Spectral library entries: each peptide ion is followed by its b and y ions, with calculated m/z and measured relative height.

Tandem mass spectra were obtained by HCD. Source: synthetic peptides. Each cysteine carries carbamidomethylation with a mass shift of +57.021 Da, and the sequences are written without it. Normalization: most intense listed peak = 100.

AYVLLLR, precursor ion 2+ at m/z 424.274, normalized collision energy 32
175.119,20 [y1] 235.108,64 [b2] 257.689,1 [y4++] 288.203,10 [y2]
307.223,1 [y5++] 334.176,8 [b3] 401.287,35 [y3] 447.260,1 [b4]
514.371,97 [y4] 560.344,1 [b5] 613.440,100 [y5] 673.428,1 [b6]
776.503,10 [y6]

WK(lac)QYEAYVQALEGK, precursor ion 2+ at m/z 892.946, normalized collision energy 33
147.113,15 [y1] 204.134,39 [y2] 333.177,29 [y3] 387.203,100 [b2]
446.261,30 [y4] 515.261,39 [b3] 517.298,52 [y5] 521.237,3 [b7++]
570.772,2 [b8++] 645.357,45 [y6] 678.325,4 [b4] 744.425,41 [y7]
807.367,3 [b5] 878.404,10 [b6] 907.488,37 [y8] 978.525,45 [y9]
1041.468,4 [b7] 1107.568,44 [y10] 1140.536,7 [b8] 1270.631,71 [y11]
1398.690,54 [y12] 1598.806,7 [y13]

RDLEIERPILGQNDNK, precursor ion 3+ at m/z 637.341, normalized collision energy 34
147.113,16 [y1] 261.156,30 [y2] 272.135,5 [b2] 376.183,2 [y3]
385.219,3 [b3] 456.749,13 [b7++] 514.262,10 [b4] 561.817,15 [b9++]
618.359,18 [b10++] 627.346,3 [b5] 646.870,12 [b11++] 675.306,5 [y6]
710.899,27 [b12++] 756.389,5 [b6] 767.920,23 [b13++] 825.434,100 [b14++]
882.455,26 [b15++] 998.527,7 [y9]